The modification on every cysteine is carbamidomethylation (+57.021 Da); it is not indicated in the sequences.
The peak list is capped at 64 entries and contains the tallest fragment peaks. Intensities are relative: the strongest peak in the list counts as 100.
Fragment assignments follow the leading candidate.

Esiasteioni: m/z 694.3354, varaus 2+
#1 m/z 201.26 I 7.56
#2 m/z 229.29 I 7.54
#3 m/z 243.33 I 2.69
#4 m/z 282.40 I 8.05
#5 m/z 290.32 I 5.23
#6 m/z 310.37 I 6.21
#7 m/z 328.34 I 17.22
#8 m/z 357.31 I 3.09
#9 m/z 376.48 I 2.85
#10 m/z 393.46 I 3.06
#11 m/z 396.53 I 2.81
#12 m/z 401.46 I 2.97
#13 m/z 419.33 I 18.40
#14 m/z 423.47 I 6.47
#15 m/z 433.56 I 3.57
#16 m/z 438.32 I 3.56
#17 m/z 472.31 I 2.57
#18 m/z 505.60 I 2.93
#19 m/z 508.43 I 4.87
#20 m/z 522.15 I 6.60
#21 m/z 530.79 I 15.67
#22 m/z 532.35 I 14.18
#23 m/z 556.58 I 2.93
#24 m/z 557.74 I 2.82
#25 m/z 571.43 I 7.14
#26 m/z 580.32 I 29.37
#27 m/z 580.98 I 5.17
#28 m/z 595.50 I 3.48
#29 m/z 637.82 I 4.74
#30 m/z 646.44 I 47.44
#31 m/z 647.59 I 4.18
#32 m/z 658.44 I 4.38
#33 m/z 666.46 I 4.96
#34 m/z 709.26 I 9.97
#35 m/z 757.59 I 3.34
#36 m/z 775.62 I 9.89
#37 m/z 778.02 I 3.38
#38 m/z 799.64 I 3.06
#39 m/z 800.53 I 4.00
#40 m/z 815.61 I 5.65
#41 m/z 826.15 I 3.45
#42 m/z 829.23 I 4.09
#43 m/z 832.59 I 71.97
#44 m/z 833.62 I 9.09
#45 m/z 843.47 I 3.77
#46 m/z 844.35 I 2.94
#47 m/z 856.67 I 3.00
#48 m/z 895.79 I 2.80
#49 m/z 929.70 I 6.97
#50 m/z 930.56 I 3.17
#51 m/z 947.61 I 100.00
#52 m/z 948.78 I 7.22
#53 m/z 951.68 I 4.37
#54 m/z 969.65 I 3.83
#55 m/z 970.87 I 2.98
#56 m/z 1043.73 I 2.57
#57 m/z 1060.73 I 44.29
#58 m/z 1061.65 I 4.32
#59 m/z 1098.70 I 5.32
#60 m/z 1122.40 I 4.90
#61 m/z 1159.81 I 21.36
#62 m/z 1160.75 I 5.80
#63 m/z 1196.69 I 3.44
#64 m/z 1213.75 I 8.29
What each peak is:
ion	m/z
y2 +DR	290.32
y3 +E	419.33
y4 +L	532.35
y5 +N	646.44
y6 +E	775.62
y7 +G	832.59
y8 +D	947.61
y9 +L	1060.73
y9++	530.79
y10 +V	1159.81
y10++	580.32
b2 +EV	229.29
b3 +V	328.34
b5 +LD	556.58
b8 +GEN	856.67
b9 +L	969.65
b10 +E	1098.70
b11 +D	1213.75
y6-H2O	757.59
y7-NH3	815.61
y9-NH3	1043.73
b3-H2O	310.37
b4-H2O	423.47
b6-H2O	595.50
b9-H2O	951.68
b11-NH3	1196.69
a2	201.26
y5 13C	647.59
y7 13C	833.62
y8 13C	948.78
y9 13C	1061.65
y10 13C	1160.75
Peptide candidates:
1. EVVLDGENLEDR	confident
Theoretical neutral mass: 1386.6627 Da
Mass error: -4.6 ppm
Share of listed intensity explained: 79%
Order taken from the database: E1-V2

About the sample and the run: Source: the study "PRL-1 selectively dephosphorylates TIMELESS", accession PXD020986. The sample derives from Drosophila melanogaster. Sample conditions: strain: S2; material: cells, immunoprecipitated gel band. The proteins had been digested by trypsin. Spectra from LTQ Orbitrap Elite, fragmentation method CID. Low-resolution MS/MS; allow 0.5 m/z on fragment masses.